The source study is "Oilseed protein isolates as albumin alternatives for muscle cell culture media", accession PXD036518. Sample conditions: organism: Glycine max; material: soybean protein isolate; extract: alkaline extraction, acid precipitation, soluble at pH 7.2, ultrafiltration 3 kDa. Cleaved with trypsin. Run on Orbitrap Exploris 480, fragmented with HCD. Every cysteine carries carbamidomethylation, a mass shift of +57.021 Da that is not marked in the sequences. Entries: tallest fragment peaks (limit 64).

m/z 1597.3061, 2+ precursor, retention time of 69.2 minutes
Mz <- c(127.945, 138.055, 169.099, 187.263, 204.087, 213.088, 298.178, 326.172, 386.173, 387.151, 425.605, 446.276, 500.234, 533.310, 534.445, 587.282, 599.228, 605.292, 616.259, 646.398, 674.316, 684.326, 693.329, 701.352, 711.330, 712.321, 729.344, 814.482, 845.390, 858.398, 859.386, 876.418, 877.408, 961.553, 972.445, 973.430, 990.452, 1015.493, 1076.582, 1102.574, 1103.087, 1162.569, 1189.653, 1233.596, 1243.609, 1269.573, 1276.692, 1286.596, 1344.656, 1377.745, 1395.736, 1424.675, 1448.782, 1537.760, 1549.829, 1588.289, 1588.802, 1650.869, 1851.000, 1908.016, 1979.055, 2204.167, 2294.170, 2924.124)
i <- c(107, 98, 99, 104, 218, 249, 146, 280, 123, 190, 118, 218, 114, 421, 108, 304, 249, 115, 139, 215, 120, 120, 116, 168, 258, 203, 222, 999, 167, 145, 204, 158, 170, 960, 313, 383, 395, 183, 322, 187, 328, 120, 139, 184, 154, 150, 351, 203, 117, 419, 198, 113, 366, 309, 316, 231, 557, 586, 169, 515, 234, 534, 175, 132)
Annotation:
y3+ 446.28
y4+ 533.31
y5+ 646.40
y7+ 814.48
y8+ 961.55
y9+ 1076.58
y10+ 1189.65
y11+ 1276.69
y12+ 1377.75
y13+ 1448.78
y14+ 1549.83
y15+ 1650.87
y17+ 1851.00
y18+ 1908.02
y19+ 1979.06
y21+ 2204.17
y21++ 1102.57
y26++ 1395.74
b6+ 616.26
b7+ 729.34
b8+ 876.42
b9+ 990.45
b12+ 1286.60
b2-NH3+ 213.09
b4-H2O+ 386.17
b4-NH3+ 387.15
b6-NH3+ 599.23
b7-H2O+ 711.33
b7-NH3+ 712.32
b8-H2O+ 858.40
b8-NH3+ 859.39
b9-H2O+ 972.45
b9-NH3+ 973.43
b12-NH3+ 1269.57
a7+ 701.35
p-H2O++ 1588.29
p-NH3++ 1588.80
PA internal 169.10
PDI internal 326.17
PDIFN internal 587.28
First choice: QTSSPDIFNPQAGSITTATSLDFPALSWLK 0.99
Mods: none; Chemical formula: C144H221N35O47; Monoisotopic mass: 3192.5979 Da; Error: -0.1 ppm; Bond coverage: 20 of 29; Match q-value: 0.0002; Protein: Glycinin G3 (GY3, P11828); Position in protein: 313-342; Observed mass: 3192.598 Da; Cleavage: one end was not made by the enzyme; Residues whose order the peaks leave open: Q1-S4, P5-D6, P10-Q11, S14-I15, P24-A25, W28-K30